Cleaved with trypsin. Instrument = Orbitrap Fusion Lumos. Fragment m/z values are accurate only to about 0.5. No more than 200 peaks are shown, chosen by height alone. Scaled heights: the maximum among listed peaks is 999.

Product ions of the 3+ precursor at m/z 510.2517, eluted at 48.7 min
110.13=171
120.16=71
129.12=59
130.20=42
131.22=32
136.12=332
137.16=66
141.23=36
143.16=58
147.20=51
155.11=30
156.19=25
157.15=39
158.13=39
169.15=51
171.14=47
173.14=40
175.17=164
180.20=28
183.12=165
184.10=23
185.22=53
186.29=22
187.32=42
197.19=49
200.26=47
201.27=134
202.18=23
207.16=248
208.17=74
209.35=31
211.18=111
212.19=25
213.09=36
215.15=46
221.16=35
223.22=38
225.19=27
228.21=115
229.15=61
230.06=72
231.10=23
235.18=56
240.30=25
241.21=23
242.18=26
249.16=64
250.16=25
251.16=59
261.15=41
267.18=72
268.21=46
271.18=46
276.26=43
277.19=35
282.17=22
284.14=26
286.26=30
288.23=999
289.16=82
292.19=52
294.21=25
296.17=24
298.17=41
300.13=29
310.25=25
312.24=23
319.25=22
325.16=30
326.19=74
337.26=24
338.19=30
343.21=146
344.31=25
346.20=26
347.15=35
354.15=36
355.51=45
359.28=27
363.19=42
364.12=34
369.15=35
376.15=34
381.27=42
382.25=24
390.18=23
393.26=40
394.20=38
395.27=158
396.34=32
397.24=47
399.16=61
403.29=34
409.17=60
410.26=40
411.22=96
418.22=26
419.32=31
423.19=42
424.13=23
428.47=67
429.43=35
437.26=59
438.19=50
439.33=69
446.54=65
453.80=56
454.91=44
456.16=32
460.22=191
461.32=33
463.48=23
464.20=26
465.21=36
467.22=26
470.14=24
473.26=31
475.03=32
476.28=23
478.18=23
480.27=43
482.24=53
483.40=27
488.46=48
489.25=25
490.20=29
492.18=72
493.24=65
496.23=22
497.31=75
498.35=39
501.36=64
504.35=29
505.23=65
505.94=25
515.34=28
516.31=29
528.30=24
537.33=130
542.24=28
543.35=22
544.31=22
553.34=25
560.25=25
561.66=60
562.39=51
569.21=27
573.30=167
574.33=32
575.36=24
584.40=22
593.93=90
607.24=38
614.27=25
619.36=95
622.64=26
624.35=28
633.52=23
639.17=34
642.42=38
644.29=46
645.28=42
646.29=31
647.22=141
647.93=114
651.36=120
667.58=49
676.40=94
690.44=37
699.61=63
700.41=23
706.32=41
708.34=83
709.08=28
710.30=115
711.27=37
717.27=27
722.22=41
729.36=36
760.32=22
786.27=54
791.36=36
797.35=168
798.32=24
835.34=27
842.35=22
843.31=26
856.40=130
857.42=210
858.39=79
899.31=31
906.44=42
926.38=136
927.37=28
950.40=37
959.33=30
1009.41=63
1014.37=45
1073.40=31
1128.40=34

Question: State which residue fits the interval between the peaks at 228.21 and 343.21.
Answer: Spacing 115.00 -> aspartate (D), residue mass 115.03.

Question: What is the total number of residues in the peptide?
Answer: Residues: 13.

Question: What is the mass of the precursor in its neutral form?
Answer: 1527.733 Da [(m/z − 1.00728) × 3].

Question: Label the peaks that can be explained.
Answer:
m/z 175.17: y1
m/z 288.23: y2
m/z 460.22: y4
m/z 573.30: y5
m/z 710.30: y6
m/z 797.35: y7
m/z 926.38: y8
m/z 537.33: y9²⁺
m/z 593.93: y10²⁺
m/z 651.36: y11²⁺
m/z 708.34: y12²⁺
m/z 228.21: b2
m/z 343.21: b3
m/z 211.18: b2-NH3
m/z 110.13: H immonium
m/z 461.32: y4 M+1
m/z 574.33: y5 M+1
m/z 711.27: y6 M+1
m/z 798.32: y7 M+1
m/z 927.37: y8 M+1

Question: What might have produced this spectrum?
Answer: LNDLM[Oxidation]ESHIGDIR
Assignment confidence: very strong
Close rivals: none close

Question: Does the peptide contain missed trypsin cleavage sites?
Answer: None were missed.

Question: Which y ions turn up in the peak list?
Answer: y1, y2, y4, y5, y6, y7, y8, y9, y10, y11 and y12.